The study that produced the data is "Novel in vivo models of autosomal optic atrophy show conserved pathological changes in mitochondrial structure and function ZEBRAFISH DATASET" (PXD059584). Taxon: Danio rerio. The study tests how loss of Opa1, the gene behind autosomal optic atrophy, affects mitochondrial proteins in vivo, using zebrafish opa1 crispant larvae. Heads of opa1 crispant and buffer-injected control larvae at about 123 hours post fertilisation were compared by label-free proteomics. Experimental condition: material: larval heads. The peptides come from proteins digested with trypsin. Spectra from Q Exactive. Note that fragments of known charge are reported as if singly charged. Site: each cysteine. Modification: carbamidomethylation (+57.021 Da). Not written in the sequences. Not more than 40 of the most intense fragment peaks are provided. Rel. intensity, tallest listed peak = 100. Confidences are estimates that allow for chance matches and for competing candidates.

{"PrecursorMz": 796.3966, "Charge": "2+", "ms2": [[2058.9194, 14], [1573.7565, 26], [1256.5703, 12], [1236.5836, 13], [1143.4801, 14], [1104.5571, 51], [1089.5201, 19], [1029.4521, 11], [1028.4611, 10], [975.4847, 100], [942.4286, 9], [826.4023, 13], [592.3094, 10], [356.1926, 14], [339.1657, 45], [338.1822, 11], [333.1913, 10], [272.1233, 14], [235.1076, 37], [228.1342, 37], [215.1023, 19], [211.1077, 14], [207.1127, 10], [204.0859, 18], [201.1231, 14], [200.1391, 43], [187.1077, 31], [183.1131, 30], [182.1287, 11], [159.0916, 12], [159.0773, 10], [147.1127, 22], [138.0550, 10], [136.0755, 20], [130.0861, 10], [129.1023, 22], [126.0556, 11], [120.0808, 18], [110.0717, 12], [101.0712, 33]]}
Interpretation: QVQFNPGQTTASWK (confidence 0.75); else QVQFNPGQTSATWK (confidence 0.25)
Another sequence also explains some of the peaks.
Marked peaks (top candidate):
975.4847 → y9
339.1657 → b3-NH3
200.1391 → a2
228.1342 → b2
101.0712 → a1
147.1127 → y1
129.1023 → y1-H2O
1089.5201 → y10
120.0808 → imm F
211.1077 → b2-NH3
356.1926 → b3
1236.5836 → y11
159.0916 → imm W
338.1822 → b3-H2O
159.0773 → int. AS
333.1913 → y2
130.0861 → y1-NH3
592.3094 → y5